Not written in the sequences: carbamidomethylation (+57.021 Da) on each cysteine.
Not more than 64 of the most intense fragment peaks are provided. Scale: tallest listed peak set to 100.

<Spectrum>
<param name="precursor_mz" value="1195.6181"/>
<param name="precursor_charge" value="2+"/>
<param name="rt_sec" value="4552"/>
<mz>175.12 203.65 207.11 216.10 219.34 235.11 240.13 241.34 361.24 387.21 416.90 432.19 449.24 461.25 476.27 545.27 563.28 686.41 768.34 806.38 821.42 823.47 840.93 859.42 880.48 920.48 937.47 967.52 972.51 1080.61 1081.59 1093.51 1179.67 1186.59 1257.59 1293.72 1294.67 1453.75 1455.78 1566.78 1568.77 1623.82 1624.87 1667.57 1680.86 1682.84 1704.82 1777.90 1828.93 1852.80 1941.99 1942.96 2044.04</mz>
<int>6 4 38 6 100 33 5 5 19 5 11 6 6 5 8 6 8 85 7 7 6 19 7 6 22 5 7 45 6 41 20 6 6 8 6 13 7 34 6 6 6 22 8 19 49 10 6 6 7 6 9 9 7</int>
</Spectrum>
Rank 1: SFLTGGFGGICNVLSGHPLDTIK
Confidence in the match: 0.99
Modified residues: only the fixed ones; Molecular formula: C107H168N28O32S; Precursor mass error: +4.9 ppm; Explained intensity: 59%; Cleavages seen: 14 of 22; Protein: Congested-like trachea protein (colt, Q9VQG4); Residues: 18-40; Precursor neutral mass: 2389.222 Da
Peak identities: 207.11 = a2 | 216.10 = internal-TGG | 235.11 = b2 | 361.24 = y3 | 449.24 = b4 | 476.27 = y4 | 545.27 = b6-H2O | 563.28 = b6 | 686.41 = y6 | 806.38 = b9-H2O | 823.47 = y7 | 840.93 = y16²⁺ | 880.48 = y8 | 937.47 = b10 | 967.52 = y9 | 1080.61 = y10 | 1179.67 = y11 | 1293.72 = y12 | 1453.75 = y13 | 1680.86 = y16 | 1704.82 = b17 | 1941.99 = y19

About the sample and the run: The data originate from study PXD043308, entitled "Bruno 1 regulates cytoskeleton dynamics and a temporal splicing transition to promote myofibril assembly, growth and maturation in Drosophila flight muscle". The sample under study is from Drosophila melanogaster. Recorded for this sample: material: flight muscle. Enzyme used for proteolysis: trypsin. Spectra were recorded on Q Exactive HF using HCD fragmentation.